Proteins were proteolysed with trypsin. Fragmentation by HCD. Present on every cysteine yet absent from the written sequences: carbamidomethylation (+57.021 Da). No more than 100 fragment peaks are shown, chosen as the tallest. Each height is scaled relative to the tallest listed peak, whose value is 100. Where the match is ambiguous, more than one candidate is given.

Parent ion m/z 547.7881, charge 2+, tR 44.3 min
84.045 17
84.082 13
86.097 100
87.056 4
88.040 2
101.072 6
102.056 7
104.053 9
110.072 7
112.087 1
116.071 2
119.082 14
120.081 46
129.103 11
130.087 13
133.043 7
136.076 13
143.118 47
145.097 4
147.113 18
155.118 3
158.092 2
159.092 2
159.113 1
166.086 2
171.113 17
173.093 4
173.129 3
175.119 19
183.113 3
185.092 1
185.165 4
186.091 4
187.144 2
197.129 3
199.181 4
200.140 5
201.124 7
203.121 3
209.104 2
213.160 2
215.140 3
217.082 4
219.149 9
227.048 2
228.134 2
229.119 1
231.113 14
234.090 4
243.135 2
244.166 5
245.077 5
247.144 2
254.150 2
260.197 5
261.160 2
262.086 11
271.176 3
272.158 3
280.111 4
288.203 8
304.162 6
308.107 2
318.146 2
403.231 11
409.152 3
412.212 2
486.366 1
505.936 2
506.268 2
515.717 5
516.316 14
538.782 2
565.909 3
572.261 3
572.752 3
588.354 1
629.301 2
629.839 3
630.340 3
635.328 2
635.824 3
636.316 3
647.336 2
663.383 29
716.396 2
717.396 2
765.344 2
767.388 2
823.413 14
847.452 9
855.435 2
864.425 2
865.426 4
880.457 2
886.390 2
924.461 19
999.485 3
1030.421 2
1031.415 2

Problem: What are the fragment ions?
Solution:
  175.119 y1
  304.162 y2
  403.231 y3
  516.316 y4
  663.383 y5
  823.413 y6
  412.212 y6^2
  924.461 y7
  171.113 b2
  272.158 b3
  158.092 y1-17
  254.150 b3-18
  143.118 a2
  244.166 a3
  538.782 p-18^2
  185.165 IV-28 internal
  187.144 IT-28 internal
  197.129 IT-18 internal
  201.124 VE-28 internal
  213.160 IV internal
  215.140 IT internal
  229.119 VE internal
  234.090 TC-28 internal
  261.160 FI internal
  262.086 TC internal
  280.111 CF-28 internal
  308.107 CF internal
  409.152 TCF internal
  84.045 imm E-18
  86.097 imm L/I
  102.056 imm E
  112.087 imm R-17
  120.081 imm F
  133.043 imm C(cam)

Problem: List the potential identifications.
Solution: GITCFIVER
How sure: high, 99%

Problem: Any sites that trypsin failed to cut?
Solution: None.